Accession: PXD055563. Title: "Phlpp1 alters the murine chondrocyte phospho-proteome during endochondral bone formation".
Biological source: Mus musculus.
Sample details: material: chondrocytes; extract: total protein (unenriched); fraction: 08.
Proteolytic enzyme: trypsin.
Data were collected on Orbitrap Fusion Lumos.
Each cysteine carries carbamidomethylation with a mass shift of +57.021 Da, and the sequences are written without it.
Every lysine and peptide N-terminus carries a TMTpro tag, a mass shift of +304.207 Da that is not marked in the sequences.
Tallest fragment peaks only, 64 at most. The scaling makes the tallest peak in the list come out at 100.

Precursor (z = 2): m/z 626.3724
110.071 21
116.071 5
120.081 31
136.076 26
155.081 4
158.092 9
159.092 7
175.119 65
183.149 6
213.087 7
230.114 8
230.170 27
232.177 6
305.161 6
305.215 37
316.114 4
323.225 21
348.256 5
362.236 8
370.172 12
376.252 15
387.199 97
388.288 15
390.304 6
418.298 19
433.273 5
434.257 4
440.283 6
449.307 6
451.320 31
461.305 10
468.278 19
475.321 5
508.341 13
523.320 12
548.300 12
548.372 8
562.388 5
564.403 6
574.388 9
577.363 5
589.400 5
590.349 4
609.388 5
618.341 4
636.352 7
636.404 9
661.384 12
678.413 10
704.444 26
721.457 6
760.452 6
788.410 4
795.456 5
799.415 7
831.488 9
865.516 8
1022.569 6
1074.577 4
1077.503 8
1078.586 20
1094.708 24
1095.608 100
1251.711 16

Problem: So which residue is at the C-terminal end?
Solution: Arginine, written R.

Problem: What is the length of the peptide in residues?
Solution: Number of residues: 8.

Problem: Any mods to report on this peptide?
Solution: None.

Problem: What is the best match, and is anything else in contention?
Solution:
1. QDIVAVFR (near certain)

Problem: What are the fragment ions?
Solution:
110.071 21 none
116.071 5 none
120.081 31 immonium F
136.076 26 none
155.081 4 none
158.092 9 y1-NH3
159.092 7 none
175.119 65 y1
183.149 6 none
213.087 7 none
230.114 8 none
230.170 27 none
232.177 6 none
305.161 6 y2-NH3
305.215 37 intact tag
316.114 4 none
323.225 21 none
348.256 5 none
362.236 8 none
370.172 12 none
376.252 15 none
387.199 97 none
388.288 15 none
390.304 6 none
418.298 19 none
433.273 5 b1
434.257 4 none
440.283 6 none
449.307 6 none
451.320 31 none
461.305 10 none
468.278 19 none
475.321 5 none
508.341 13 none
523.320 12 none
548.300 12 b2
548.372 8 none
562.388 5 none
564.403 6 none
574.388 9 none
577.363 5 none
589.400 5 none
590.349 4 none
609.388 5 none
618.341 4 none
636.352 7 none
636.404 9 none
661.384 12 b3
678.413 10 none
704.444 26 y6
721.457 6 none
760.452 6 b4
788.410 4 none
795.456 5 none
799.415 7 none
831.488 9 b5
865.516 8 none
1022.569 6 none
1074.577 4 none
1077.503 8 none
1078.586 20 none
1094.708 24 none
1095.608 100 none
1251.711 16 none

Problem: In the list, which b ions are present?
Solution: b1, b2, b3, b4 and b5.

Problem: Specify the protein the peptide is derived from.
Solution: Large ribosomal subunit protein uL10m (Mrpl10, Q3TBW2), residues 84 to 91.

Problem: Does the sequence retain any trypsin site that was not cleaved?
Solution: Count: 0.